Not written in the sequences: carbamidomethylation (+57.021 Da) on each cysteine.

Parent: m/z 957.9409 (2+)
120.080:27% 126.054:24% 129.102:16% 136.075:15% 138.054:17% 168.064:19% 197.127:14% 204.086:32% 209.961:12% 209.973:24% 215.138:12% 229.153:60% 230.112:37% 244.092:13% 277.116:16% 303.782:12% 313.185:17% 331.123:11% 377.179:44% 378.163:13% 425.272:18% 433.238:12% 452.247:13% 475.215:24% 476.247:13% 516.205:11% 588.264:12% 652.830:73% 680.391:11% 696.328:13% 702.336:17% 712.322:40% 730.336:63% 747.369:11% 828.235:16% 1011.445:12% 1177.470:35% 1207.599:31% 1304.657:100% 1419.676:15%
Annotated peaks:
y4 476.247
y6 696.328
y8 1011.445
b2 277.116
b3 378.163
y1-H2O 129.102
imm. F 120.080
imm. Y 136.075
Best hit: FETLEGVQWEYGSNQK
How sure: 75%

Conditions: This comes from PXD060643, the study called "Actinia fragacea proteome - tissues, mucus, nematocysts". This sample is of Actinia fragacea origin. Sample details: extract: SDT buffer protein extract, trypsin digest. The proteins underwent trypsin digestion. Tandem mass spectra were obtained on Q Exactive HF by means of HCD fragmentation.